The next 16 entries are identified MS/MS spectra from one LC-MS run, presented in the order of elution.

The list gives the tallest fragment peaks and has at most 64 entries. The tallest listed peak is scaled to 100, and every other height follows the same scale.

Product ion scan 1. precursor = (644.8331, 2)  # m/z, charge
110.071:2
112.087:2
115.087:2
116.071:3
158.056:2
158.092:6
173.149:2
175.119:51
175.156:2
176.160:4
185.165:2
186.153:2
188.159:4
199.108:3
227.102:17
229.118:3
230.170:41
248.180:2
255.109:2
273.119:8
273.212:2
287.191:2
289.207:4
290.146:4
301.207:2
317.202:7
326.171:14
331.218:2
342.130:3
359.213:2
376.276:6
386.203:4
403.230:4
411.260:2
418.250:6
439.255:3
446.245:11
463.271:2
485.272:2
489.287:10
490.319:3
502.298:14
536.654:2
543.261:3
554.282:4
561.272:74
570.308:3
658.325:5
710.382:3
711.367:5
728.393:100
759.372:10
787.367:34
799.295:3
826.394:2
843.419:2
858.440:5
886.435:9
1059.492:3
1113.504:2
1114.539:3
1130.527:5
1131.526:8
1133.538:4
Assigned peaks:
  112.087 immonium R-17
  158.092 y1-17
  175.119 y1
  199.108 int(PE-28)
  227.102 int(PE)
  229.118 int(EV)
  230.170 whole tag
  273.119 y2-17
  289.207 a1
  290.146 y2
  317.202 b1
  326.171 int(PEV)
  342.130 int(EDP)
  386.203 y3-17
  403.230 y3
  418.250 a2
  439.255 int(PEVL)
  446.245 b2
  485.272 y4-17
  502.298 y4
  543.261 b3-18
  554.282 int(PEVLD)
  561.272 b3
  658.325 b4
  710.382 y6-18
  711.367 y6-17
  728.393 y6
  759.372 a5
  787.367 b5
  826.394 y7-17
  843.419 y7
  858.440 a6
  886.435 b6
  1114.539 b8
Leading candidate: [+229.1629]-SEDPEVLDR
Posterior probability: 99%
Theoretical neutral mass: 1287.6510 Da | Measured neutral mass: 1287.652 Da

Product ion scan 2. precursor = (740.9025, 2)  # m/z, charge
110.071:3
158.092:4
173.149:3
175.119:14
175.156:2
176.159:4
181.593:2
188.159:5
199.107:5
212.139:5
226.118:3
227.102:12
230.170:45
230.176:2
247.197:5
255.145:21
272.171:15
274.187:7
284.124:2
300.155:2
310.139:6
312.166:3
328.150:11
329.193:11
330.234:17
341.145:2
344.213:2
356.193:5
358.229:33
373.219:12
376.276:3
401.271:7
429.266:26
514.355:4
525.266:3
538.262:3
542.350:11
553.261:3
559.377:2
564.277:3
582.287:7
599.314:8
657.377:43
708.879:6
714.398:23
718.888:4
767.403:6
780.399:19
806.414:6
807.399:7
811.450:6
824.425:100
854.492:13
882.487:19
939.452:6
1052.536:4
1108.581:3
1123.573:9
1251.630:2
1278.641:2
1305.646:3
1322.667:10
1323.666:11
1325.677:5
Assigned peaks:
  158.092 y1-17
  175.119 y1
  199.107 int(TP)
  226.118 int(GPA)
  227.102 int(PE)
  230.170 whole tag
  255.145 y2-17
  272.171 y2
  300.155 int(ALD)
  310.139 int(PET-18)
  328.150 int(PET)
  330.234 a1
  341.145 int(DGPA)
  356.193 y3-17
  358.229 b1
  373.219 y3
  401.271 a2
  429.266 b2
  514.355 a3
  542.350 b3
  582.287 y5-17
  599.314 y5
  657.377 b4
  714.398 b5
  767.403 y7
  806.414 y8-18
  807.399 y8-17
  811.450 b6
  824.425 y8
  854.492 a7
  882.487 b7
  939.452 y9
  1052.536 y10
  1108.581 b9
  1123.573 y11
Leading candidate: [+229.1629]-QALDGPAPETPR
Posterior probability: 99%
Theoretical neutral mass: 1479.7884 Da | Measured neutral mass: 1479.790 Da

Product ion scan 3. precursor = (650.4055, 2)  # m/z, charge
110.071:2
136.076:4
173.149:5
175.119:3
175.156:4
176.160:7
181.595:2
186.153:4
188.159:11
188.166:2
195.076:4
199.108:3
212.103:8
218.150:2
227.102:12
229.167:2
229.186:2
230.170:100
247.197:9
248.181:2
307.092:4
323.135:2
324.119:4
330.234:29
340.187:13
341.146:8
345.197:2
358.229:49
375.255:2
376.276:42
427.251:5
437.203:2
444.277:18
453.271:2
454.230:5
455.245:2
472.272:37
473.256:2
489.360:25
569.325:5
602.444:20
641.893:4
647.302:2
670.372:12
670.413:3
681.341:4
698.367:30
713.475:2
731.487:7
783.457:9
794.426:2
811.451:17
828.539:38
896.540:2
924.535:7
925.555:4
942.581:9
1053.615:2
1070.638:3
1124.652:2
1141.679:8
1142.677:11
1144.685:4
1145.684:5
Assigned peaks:
  199.108 int(PE-28)
  212.103 int(NP)
  227.102 int(PE)
  230.170 whole tag
  323.135 int(NPE-18)
  330.234 a1
  340.187 int(PEL)
  341.146 int(NPE)
  358.229 b1
  376.276 y1
  444.277 a2
  453.271 int(PELL)
  454.230 int(NPEL)
  455.245 b2-17
  472.272 b2
  489.360 y2
  569.325 b3
  602.444 y3
  641.893 parent-17(2+)
  670.372 a4
  681.341 b4-17
  698.367 b4
  713.475 y4-18
  731.487 y4
  783.457 a5
  794.426 b5-17
  811.451 b5
  828.539 y5
  896.540 a6
  924.535 b6
  925.555 y6-17
  942.581 y6
Leading candidate: [+229.1629]-QNPELLK[+229.1629]
Posterior probability: 99%
Theoretical neutral mass: 1298.7964 Da | Measured neutral mass: 1298.796 Da

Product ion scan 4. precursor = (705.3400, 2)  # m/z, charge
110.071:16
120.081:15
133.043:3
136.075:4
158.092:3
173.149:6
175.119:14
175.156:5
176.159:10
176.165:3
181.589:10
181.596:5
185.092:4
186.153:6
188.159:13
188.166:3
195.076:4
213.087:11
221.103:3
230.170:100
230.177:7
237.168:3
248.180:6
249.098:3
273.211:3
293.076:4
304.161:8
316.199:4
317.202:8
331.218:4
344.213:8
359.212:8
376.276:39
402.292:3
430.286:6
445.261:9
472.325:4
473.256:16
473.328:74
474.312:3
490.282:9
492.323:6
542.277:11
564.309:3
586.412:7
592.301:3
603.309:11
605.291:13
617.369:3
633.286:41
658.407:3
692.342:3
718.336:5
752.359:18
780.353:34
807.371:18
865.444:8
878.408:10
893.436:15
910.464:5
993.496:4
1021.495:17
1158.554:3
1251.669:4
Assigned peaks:
  120.081 immonium F
  158.092 y1-17
  175.119 y1
  230.170 whole tag
  304.161 y2
  331.218 a1
  359.212 b1
  603.309 y5
  692.342 b4
  718.336 y6
  807.371 b5
  878.408 b6
Leading candidate: [+229.1629]-EAFDDAVEER
Posterior probability: 90%
Theoretical neutral mass: 1408.6673 Da | Measured neutral mass: 1408.665 Da

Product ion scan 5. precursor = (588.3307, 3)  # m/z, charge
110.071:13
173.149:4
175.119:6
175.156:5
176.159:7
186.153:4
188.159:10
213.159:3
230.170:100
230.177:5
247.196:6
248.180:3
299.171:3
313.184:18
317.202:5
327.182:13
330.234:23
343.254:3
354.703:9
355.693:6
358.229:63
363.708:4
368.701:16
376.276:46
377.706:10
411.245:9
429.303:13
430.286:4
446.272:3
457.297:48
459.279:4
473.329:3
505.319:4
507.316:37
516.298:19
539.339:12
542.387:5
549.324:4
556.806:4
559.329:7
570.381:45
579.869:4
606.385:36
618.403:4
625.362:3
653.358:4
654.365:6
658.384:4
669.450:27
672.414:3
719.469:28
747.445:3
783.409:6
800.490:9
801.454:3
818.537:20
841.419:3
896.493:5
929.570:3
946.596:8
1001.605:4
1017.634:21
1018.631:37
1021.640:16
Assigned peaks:
  110.071 immonium H
  230.170 whole tag
  327.182 b4(2+)
  330.234 a1
  358.229 b1
  368.701 b5-18(2+)
  376.276 y1
  377.706 b5(2+)
  459.279 b2
  516.298 b3
  539.339 y2
  625.362 a4
  653.358 b4
  654.365 y3
  783.409 y4
  896.493 y5
Leading candidate: [+229.1629]-QTGHTLLEDYK[+229.1629]
Posterior probability: 99%
Theoretical neutral mass: 1761.9667 Da | Measured neutral mass: 1761.970 Da

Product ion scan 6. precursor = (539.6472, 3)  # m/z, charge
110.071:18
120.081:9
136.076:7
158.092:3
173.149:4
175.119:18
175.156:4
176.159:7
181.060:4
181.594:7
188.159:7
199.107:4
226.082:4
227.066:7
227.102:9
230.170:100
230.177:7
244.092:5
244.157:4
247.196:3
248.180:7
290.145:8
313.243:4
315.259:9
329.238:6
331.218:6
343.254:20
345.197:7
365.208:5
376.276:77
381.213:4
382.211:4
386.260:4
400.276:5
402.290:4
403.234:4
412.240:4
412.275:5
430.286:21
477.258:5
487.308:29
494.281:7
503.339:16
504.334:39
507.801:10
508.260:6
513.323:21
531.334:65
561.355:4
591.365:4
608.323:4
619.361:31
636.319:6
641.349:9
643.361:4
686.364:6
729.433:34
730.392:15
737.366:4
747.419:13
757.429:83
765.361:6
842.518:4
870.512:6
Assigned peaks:
  199.107 int(TP)
  227.102 int(PE)
  230.170 whole tag
  244.092 int(QD)
  244.157 y2-17(2+)
  315.259 a1
  343.254 b1
  365.208 y4-18(2+)
  376.276 y1
  402.290 a2
  412.275 b2-18
  430.286 b2
  487.308 y2-17
  503.339 a3
  504.334 y2
  513.323 b3-18
  531.334 b3
  619.361 y3
  729.433 a5
  730.392 y4-17
  747.419 y4
  757.429 b5
  842.518 a6
  870.512 b6
Leading candidate: [+229.1629]-LSTPEIQDQK[+229.1629]
Posterior probability: 99%
Theoretical neutral mass: 1615.9187 Da | Measured neutral mass: 1615.920 Da

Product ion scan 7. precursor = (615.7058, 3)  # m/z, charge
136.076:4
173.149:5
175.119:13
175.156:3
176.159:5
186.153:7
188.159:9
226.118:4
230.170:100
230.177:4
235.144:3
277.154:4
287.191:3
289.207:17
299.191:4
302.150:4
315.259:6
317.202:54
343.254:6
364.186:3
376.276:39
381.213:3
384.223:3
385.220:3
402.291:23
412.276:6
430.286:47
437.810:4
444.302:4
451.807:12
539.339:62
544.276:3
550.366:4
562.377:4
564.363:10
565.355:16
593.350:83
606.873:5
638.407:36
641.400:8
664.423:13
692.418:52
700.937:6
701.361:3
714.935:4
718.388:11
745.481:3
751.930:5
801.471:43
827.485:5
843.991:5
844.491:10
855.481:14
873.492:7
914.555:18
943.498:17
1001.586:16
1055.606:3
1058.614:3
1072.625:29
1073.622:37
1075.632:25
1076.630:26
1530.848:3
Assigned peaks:
  175.119 y1
  230.170 whole tag
  315.259 a1
  343.254 b1
  444.302 b2
  451.807 b4(2+)
  564.363 b6(2+)
  641.400 b8(2+)
  701.361 y6-17
  714.935 b9(2+)
  718.388 y6
  751.930 y11(2+)
  827.485 b11-17(2+)
  943.498 y8
Leading candidate: [+229.1629]-ITTK[+229.1629]PQPGFLER
Posterior probability: 90%
Theoretical neutral mass: 1844.0926 Da | Measured neutral mass: 1844.096 Da

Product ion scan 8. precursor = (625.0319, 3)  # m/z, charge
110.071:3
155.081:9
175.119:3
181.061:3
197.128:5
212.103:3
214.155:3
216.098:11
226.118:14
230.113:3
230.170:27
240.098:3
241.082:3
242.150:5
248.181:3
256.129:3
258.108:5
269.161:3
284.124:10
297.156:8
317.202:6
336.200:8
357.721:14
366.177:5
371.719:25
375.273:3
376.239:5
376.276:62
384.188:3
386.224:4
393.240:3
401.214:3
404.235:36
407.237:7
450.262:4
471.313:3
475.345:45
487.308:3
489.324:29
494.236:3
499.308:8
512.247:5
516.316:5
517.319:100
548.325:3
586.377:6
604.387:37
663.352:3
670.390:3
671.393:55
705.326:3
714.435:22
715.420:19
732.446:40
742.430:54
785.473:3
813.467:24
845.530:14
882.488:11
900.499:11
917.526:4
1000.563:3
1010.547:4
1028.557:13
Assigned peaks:
  155.081 int(PG)
  212.103 int(AAS-18)
  214.155 int(QI-28)
  216.098 int(SQ)
  226.118 int(PGA)
  230.113 int(AAS)
  230.170 whole tag
  240.098 int(QE-18)
  242.150 int(QI)
  258.108 int(QE)
  297.156 int(PGAA)
  317.202 b1
  357.721 y4-18(2+)
  376.239 a2
  376.276 y1
  384.188 int(PGAAS)
  386.224 b2-18
  404.235 b2
  475.345 y2
  489.324 a3
  499.308 b3-18
  512.247 int(PGAASQ)
  517.319 b3
  586.377 y3-18
  604.387 y3
  671.393 b5
  714.435 y4-18
  715.420 y4-17
  732.446 y4
  742.430 b6
  785.473 a7
  813.467 b7
  845.530 y5
  882.488 b8-18
  900.499 b8
  1000.563 a9
  1010.547 b9-18
  1028.557 b9
Leading candidate: [+229.1629]-SSIPGAASQIQEVK[+229.1629]
Posterior probability: 99%
Theoretical neutral mass: 1872.0722 Da | Measured neutral mass: 1872.074 Da

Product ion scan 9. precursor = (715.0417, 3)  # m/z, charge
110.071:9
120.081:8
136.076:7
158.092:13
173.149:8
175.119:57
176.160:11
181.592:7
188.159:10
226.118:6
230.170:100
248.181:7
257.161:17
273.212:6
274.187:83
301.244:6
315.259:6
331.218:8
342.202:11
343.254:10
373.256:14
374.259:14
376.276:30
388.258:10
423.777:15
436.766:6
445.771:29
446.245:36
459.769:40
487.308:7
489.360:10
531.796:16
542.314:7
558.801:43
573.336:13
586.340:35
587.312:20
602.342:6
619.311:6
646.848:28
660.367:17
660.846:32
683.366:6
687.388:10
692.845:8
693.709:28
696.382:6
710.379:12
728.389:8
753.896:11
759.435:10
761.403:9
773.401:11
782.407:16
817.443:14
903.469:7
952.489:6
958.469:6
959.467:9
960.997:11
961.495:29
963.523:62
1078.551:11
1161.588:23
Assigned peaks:
  120.081 immonium F
  158.092 y1-17
  175.119 y1
  230.170 whole tag
  257.161 y2-17
  274.187 y2
  331.218 b1
  342.202 int(LEV)
  446.245 b2
  459.769 b4(2+)
  573.336 y5
  619.311 b7(2+)
  660.367 y6
  692.845 b8(2+)
  693.709 parent-64(3+)
  759.435 y7
  963.523 y9
  1078.551 y10
  1161.588 y11-64
Leading candidate: [+229.1629]-TDK[+229.1629]DM[+15.9949]DGFVSGLEVR
Posterior probability: 99%
Theoretical neutral mass: 2142.1033 Da | Measured neutral mass: 2142.103 Da

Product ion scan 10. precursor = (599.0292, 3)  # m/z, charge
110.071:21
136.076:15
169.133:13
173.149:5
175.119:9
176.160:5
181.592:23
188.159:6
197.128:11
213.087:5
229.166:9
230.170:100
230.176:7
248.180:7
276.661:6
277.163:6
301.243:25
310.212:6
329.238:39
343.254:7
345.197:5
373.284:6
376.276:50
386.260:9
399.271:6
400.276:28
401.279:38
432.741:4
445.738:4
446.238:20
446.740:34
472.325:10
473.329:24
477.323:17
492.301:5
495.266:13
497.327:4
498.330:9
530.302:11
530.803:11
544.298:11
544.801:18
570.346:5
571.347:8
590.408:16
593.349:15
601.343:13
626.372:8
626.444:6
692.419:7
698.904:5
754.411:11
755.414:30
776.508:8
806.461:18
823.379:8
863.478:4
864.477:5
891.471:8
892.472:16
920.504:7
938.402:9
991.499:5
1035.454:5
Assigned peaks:
  136.076 immonium Y
  230.170 whole tag
  301.243 a1
  329.238 b1
  376.276 y1
  477.323 y2
  492.301 b2
  590.408 y3
  593.349 b3
  692.419 b4
  776.508 y5
  806.461 b5
  920.504 b6
Leading candidate: [+229.1629]-VYTVNNVSVITK[+229.1629]
Posterior probability: 99%
Theoretical neutral mass: 1794.0657 Da | Measured neutral mass: 1794.066 Da

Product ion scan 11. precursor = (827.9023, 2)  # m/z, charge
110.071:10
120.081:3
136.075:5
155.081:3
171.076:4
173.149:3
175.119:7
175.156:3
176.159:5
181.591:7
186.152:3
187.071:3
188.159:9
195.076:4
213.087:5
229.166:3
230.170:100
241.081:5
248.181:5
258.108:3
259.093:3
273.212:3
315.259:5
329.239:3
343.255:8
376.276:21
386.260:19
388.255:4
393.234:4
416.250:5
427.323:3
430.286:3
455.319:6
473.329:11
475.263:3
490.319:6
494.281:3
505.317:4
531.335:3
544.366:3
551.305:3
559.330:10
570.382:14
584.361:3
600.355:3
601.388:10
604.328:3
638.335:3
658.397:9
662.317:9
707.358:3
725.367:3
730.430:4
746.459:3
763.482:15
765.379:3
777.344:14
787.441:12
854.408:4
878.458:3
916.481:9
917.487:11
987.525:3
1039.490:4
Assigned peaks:
  230.170 whole tag
  376.276 y1
  388.255 a1
  416.250 b1
  490.319 y2
  662.317 b3
  765.379 y4
  777.344 b4
  878.458 y5
Leading candidate: [+229.1629]-WMDDIC[+57.0215]DNK[+229.1629]
Posterior probability: 90%
Theoretical neutral mass: 1653.7897 Da | Measured neutral mass: 1653.790 Da
Probable second peptide in the scan: [+229.1629]-LSEVEEAQETSMETDPK[+229.1629]P (3+), giving b2 430.286, y2 473.329, b3 559.330, y3 570.382, b4 658.397, b5 787.441, b6 916.481, b7 987.525

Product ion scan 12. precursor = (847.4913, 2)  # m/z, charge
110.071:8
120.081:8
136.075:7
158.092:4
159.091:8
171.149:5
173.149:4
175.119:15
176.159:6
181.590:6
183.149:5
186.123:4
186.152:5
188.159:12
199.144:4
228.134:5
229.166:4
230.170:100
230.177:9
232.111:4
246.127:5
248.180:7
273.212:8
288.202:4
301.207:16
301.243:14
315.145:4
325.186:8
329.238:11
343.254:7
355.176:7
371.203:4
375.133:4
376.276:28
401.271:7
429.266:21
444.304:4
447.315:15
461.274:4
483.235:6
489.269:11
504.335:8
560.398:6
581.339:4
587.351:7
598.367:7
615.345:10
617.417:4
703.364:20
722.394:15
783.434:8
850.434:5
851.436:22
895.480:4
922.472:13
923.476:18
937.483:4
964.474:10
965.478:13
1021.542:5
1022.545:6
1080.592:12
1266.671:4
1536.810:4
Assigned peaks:
  120.081 immonium F
  230.170 whole tag
  301.243 a1
  329.238 b1
  376.276 y1
  461.274 a2
  489.269 b2
  504.335 y2
  617.417 y3
  703.364 b4
  850.434 b5
  964.474 b6
Leading candidate: [+229.1629]-VC[+57.0215]VDFNIIQK[+229.1629]
Posterior probability: 99%
Theoretical neutral mass: 1692.9639 Da | Measured neutral mass: 1692.968 Da
Probable second peptide in the scan: [+229.1629]-LTYDEAVQAC[+57.0215]LNDGAQIAK[+229.1629] (3+), giving b2 444.304, y2 447.315, y3 560.398, b4 722.394, b5 851.436, b6 922.472, b7 1021.542

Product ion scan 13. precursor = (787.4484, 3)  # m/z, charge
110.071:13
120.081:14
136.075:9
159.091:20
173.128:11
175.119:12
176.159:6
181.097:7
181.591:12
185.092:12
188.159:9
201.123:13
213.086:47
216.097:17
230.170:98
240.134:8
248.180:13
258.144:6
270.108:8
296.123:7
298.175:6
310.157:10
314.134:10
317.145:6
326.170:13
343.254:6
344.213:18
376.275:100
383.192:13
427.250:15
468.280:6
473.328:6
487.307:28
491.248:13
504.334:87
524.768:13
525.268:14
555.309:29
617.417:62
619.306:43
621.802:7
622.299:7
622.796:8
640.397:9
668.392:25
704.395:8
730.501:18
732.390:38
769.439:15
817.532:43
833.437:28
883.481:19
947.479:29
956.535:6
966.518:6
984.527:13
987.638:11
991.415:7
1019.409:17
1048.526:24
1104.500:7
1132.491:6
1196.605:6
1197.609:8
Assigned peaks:
  173.128 int(IS-28)
  185.092 int(PD-28)
  201.123 int(IS)
  213.086 int(PD)
  216.097 int(TN)
  230.170 whole tag
  240.134 int(GIS-18)
  258.144 int(GIS)
  296.123 int(TPD-18)
  314.134 int(TPD)
  317.145 int(TNT)
  326.170 int(PDL)
  344.213 b1
  376.275 y1
  383.192 int(PDLG)
  427.250 b2-64
  487.307 y2-17
  491.248 b2
  504.334 y2
  555.309 b3-64
  617.417 y3
  619.306 b3
  668.392 b4-64
  704.395 a4
  730.501 y4
  732.390 b4
  769.439 b5-64
  817.532 y5
  833.437 b5
  883.481 b6-64
  947.479 b6
  984.527 b7-64
  987.638 y7
  1048.526 b7
  1196.605 b9-64
  1197.609 b9-64 isotope
Leading candidate: [+229.1629]-NM[+15.9949]QLTNTPDLGISLLQK[+229.1629]
Posterior probability: 99%
Theoretical neutral mass: 2359.3187 Da | Measured neutral mass: 2359.323 Da

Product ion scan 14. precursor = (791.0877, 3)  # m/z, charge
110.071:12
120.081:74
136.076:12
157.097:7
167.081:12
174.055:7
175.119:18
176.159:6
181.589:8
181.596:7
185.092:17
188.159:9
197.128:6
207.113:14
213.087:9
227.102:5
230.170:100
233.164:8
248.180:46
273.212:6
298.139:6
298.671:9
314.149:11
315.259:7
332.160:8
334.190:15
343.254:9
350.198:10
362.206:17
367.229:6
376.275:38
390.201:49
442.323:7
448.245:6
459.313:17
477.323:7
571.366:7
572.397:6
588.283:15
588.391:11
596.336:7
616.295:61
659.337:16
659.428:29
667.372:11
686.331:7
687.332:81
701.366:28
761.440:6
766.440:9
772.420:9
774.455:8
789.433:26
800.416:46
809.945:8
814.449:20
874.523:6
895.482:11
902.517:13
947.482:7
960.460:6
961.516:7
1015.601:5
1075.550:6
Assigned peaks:
  120.081 immonium F
  230.170 whole tag
  376.275 y1
  459.313 y2-18
  477.323 y2
  588.283 b3
  701.366 b4
  814.449 b5
  961.516 b6
Leading candidate: [+229.1629]-NEDLIFNESLGQGTFTK[+229.1629]
Posterior probability: 90%
Theoretical neutral mass: 2370.2473 Da | Measured neutral mass: 2370.241 Da

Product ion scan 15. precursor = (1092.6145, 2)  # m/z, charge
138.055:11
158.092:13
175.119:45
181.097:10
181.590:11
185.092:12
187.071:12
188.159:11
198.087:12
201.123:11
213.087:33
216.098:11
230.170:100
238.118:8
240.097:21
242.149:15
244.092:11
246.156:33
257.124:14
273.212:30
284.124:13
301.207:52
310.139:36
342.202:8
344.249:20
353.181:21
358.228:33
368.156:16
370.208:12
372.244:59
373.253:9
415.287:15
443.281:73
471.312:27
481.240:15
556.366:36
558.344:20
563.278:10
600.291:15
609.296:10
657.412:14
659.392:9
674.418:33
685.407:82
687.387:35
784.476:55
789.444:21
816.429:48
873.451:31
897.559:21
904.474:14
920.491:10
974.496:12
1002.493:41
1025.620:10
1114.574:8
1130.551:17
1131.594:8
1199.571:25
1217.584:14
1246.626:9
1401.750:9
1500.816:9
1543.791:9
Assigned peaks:
  158.092 y1-17
  175.119 y1
  230.170 whole tag
  246.156 y2
  273.212 a1
  301.207 b1
  342.202 int(LEV)
  344.249 a2
  370.208 int(LQQ)
  372.244 b2
  415.287 a3
  443.281 b3
  556.366 b4
  563.278 y5
  657.412 a5
  685.407 b5
  784.476 b6
  897.559 b7
  1025.620 b8
Leading candidate: [+229.1629]-AAALEVLQQQLQVTSEAR
Posterior probability: 99%
Theoretical neutral mass: 2183.2113 Da | Measured neutral mass: 2183.214 Da

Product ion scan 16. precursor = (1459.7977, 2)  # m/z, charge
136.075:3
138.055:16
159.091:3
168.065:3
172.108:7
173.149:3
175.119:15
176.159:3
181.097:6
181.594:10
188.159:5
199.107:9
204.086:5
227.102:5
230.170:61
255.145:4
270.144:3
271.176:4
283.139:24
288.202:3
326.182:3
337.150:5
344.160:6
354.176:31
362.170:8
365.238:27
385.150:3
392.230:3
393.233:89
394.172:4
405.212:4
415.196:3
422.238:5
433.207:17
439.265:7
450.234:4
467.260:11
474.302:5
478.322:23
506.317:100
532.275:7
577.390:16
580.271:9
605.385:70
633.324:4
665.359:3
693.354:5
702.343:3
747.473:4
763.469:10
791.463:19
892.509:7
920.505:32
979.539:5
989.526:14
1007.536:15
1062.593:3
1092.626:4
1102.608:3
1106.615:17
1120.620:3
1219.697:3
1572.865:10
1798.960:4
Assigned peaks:
  136.075 immonium Y
  159.091 immonium W
  175.119 y1
  181.097 int(PT-18)
  199.107 int(PT)
  227.102 int(PE)
  230.170 whole tag
  271.176 y2-17
  283.139 int(PGQ)
  288.202 y2
  344.160 int(PTY-18)
  354.176 int(PGQA)
  362.170 int(PTY)
  365.238 a1
  393.233 b1
  415.196 int(VWE)
  433.207 int(PTYA)
  467.260 int(PGQAI)
  474.302 y4
  478.322 a2
  506.317 b2
  532.275 int(PTYAV)
  577.390 a3
  580.271 int(PEPGQA)
  605.385 b3
  633.324 int(PTYAVT)
  763.469 a4
  791.463 b4
  892.509 a5
  920.505 b5
  979.539 a6
  989.526 b6-18
  1007.536 b6
  1092.626 a7
  1102.608 b7-18
  1106.615 y10
  1120.620 b7
  1219.697 y11
  1572.865 y15
  1798.960 y17
Leading candidate: [+229.1629]-YLVWESLPEPGQAIPTYAVTSVLR
Posterior probability: 99%
Theoretical neutral mass: 2917.5792 Da | Measured neutral mass: 2917.581 Da

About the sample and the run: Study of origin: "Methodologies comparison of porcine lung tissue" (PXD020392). Source species: Sus scrofa domesticus. Recorded for this sample: material: lung tissue; tmt mix: control and hydrogen sulfide inhalation lung samples; fraction: fraction 4. Protein digestion was performed with trypsin. Spectra were recorded on Orbitrap Fusion Lumos using HCD fragmentation.